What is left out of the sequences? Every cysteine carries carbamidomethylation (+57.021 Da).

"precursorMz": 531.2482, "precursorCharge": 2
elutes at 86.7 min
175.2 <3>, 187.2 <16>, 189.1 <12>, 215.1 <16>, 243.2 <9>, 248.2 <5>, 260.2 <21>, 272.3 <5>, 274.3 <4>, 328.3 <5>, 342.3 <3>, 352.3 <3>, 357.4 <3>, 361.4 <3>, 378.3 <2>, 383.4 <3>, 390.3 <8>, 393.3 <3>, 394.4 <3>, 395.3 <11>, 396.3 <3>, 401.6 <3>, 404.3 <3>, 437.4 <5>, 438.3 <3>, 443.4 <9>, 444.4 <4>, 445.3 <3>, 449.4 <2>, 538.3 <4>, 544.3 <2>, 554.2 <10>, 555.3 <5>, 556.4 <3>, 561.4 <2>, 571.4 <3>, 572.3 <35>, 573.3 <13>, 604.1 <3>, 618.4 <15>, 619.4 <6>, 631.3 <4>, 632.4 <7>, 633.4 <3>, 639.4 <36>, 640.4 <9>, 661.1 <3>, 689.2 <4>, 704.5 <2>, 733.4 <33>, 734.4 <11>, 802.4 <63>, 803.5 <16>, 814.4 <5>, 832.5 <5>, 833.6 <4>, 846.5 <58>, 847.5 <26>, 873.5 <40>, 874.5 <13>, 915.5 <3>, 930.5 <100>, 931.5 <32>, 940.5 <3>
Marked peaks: 248.2 y2 +TK, 361.4 y3 +L, 639.4 y5 +DY, 802.4 y6 +Y, 873.5 y7 +A, 930.5 y8 +G, 189.1 b2 +MG, 260.2 b3 +A, 538.3 b5 +YD, 814.4 b7 +YL, 915.5 b8 +T, 640.4 y5 M+1, 803.5 y6 M+1, 874.5 y7 M+1, 931.5 y8 M+1
Best candidate: MGAYDYLTK (0.90)
Modified residues: none | Monoisotopic mass: 1060.4899 Da | Explained intensity: 48% | Bonds covered: 8 of 8 | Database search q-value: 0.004 | Precursor neutral mass: 1060.482 Da | Residues the ladder does not order: none

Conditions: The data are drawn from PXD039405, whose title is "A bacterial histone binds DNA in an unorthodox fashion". Experimental condition: organism: Bdellovibrio bacteriovorus; material: cells; extract: sucrose gradient top fraction (soluble cytosolic proteins); method: LTQ Orbitrap Velos, CID, 120 min stepped gradient. Proteins were cut into peptides with trypsin. The data were collected using CID fragmentation. Fragment tolerance: 0.5 m/z.